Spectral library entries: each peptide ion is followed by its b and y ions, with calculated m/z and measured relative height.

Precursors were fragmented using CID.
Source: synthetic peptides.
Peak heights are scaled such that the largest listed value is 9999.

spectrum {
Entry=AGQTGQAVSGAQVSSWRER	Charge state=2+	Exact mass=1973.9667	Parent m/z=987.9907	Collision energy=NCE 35
1800.862 | 9999 [b18]
859.932 | 8695 [y16++]
716.868 | 7826 [y13++]
809.408 | 5219 [y15++]
1262.624 | 5219 [y11]
923.961 | 4348 [y17++]
952.472 | 4348 [y18++]
614.289 | 3479 [b7]
646.342 | 3479 [y4]
681.350 | 2610 [y12++]
820.406 | 2610 [y6]
1175.592 | 2610 [y10]
543.252 | 2174 [b6]
713.358 | 2174 [b8]
800.390 | 2174 [b9]
919.474 | 2174 [y7]
928.448 | 2174 [b11]
733.374 | 1739 [y5]
1155.575 | 1739 [b13]
1361.692 | 1739 [y12]
1671.820 | 1739 [b17]
358.172 | 1305 [b4]
1118.570 | 1305 [y9]
304.162 | 870 [y2]
460.263 | 870 [y3]
559.789 | 870 [y9++]
631.815 | 870 [y11++]
857.411 | 870 [b10]
1047.533 | 870 [y8]
1056.507 | 870 [b12]
1242.607 | 870 [b14]
415.194 | 435 [b5]
780.898 | 435 [y14++]
836.414 | 435 [b17++]
1515.719 | 435 [b16]
}

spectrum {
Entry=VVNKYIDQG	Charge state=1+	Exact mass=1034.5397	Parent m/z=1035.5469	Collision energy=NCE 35
832.456 | 9999 [b7]
717.429 | 5698 [b6]
960.515 | 4599 [b8]
604.345 | 3601 [b5]
837.410 | 1700 [y7]
441.282 | 1300 [b4]
723.367 | 700 [y6]
595.272 | 300 [y5]
313.187 | 100 [b3]
}

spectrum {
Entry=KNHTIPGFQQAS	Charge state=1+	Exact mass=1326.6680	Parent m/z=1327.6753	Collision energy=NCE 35
734.347 | 9999 [y7]
847.431 | 1100 [y8]
594.336 | 900 [b5]
1085.537 | 900 [y10]
895.478 | 600 [b8]
1023.537 | 400 [b9]
1222.633 | 400 [b11]
1151.596 | 300 [b10]
1199.580 | 300 [y11]
948.479 | 200 [y9]
748.410 | 100 [b7]
}

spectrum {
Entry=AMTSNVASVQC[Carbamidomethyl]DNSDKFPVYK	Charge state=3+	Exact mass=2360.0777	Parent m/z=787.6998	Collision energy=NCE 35
879.412 | 9999 [y15++]
1080.007 | 6601 [y19++]
843.893 | 4099 [y14++]
928.946 | 2500 [y16++]
1029.484 | 2500 [y18++]
985.967 | 2099 [y17++]
750.843 | 1700 [y12++]
800.377 | 800 [y13++]
604.276 | 700 [b6]
686.814 | 700 [y11++]
492.263 | 600 [y8++]
675.313 | 500 [b7]
506.297 | 300 [y4]
549.285 | 300 [y9++]
653.366 | 300 [y5]
304.133 | 200 [b3]
391.165 | 200 [b4]
505.208 | 200 [b5]
606.798 | 200 [y10++]
762.345 | 200 [b8]
861.413 | 200 [b9]
976.927 | 200 [b18++]
983.520 | 200 [y8]
989.472 | 200 [b10]
310.176 | 100 [y2]
327.186 | 100 [y5++]
409.245 | 100 [y3]
1026.462 | 100 [b19++]
}

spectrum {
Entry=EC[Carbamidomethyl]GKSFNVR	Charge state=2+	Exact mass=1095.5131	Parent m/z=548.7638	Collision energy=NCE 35
622.331 | 9999 [y5]
484.243 | 6201 [y8++]
807.447 | 5097 [y7]
535.299 | 2500 [y4]
404.227 | 1899 [y7++]
175.119 | 1700 [y1]
922.409 | 1400 [b8]
750.426 | 1300 [y6]
290.081 | 1200 [b2]
475.197 | 1200 [b4]
388.230 | 900 [y3]
274.187 | 700 [y2]
375.716 | 700 [y6++]
562.229 | 400 [b5]
238.102 | 300 [b4++]
347.102 | 200 [b3]
461.708 | 200 [b8++]
823.340 | 200 [b7]
967.478 | 200 [y8]
}

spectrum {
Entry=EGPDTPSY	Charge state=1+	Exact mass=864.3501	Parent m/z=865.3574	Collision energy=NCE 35
366.166 | 9999 [y3]
500.199 | 5053 [b5]
679.293 | 2946 [y6]
684.284 | 2315 [b7]
467.214 | 842 [y4]
269.113 | 526 [y2]
597.251 | 316 [b6]
736.315 | 316 [y7]
399.151 | 105 [b4]
}

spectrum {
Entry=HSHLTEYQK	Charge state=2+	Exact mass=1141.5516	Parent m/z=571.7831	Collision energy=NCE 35
918.468 | 9999 [y7]
503.254 | 5385 [y8++]
781.409 | 4614 [y6]
225.098 | 3845 [b2]
705.331 | 3845 [b6]
438.235 | 3076 [y3]
459.738 | 3076 [y7++]
668.325 | 3076 [y5]
996.453 | 3076 [b8]
1005.500 | 3076 [y8]
498.730 | 2307 [b8++]
868.395 | 2307 [b7]
475.241 | 1538 [b4]
275.171 | 769 [y2]
362.157 | 769 [b3]
434.701 | 769 [b7++]
}

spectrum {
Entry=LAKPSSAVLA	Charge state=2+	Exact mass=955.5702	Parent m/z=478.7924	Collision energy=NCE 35
434.269 | 9999 [b9++]
754.446 | 7001 [b8]
377.727 | 2800 [b8++]
203.139 | 1999 [y2]
313.223 | 1500 [b3]
644.361 | 1000 [y7]
460.277 | 800 [y5]
772.456 | 700 [y8]
655.377 | 500 [b7]
422.250 | 400 [y9++]
185.128 | 300 [b2]
302.207 | 200 [y3]
867.530 | 200 [b9]
}